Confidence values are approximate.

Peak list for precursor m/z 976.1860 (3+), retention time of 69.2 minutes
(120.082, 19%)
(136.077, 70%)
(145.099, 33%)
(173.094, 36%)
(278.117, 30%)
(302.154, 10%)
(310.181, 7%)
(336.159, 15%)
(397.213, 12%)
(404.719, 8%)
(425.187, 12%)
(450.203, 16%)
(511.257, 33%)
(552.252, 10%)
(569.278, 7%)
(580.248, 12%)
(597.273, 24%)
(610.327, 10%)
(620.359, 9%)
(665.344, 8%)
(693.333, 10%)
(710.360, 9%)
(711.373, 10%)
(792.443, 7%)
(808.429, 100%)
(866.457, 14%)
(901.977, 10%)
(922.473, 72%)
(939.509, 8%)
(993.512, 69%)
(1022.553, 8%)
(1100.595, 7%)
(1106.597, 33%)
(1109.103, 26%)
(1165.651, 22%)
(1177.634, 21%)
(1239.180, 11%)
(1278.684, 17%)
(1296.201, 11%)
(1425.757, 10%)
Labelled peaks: y(2) (310.181), y(3) (397.213), y(4) (511.257), y(5) (610.327), y(6) (711.373), y(7) (808.429), y(7)(2+) (404.719), y(8) (922.473), y(9) (993.512), y(10) (1106.597), y(11) (1177.634), y(12) (1278.684), y(13) (1425.757), y(22)(2+) (1109.103), y(23)(2+) (1165.651), y(24)(2+) (1239.180), y(25)(2+) (1296.201), b(2) (173.094), b(3) (336.159), b(4) (450.203), b(5) (597.273), b(6) (710.360), y(22)-17(2+) (1100.595), b(5)-17 (580.248), b(6)-17 (693.333), b(17)-18(2+) (866.457), b(18)-18(2+) (901.977), a(2) (145.099), a(5) (569.278), int. YN (278.117), int. YNF (425.187), Imm-F (120.082), Imm-Y (136.077)
Assignment: TAYNFLGGLLAHATAFTALANPTVNSYK
Confidence: almost certain
PTMs: none | Calculated mass: 2925.5025 Da | Bond coverage: 17 of 27 | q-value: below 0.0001 | Neutral mass: 2925.536 Da

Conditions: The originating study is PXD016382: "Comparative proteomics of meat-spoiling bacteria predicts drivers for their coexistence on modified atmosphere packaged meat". Recorded for this sample: material: bacterial cells; medium: meat simulation medium; time: exponential growth phase. Protease used: trypsin. Recorded with HCD fragmentation (instrument: Q Exactive HF-X).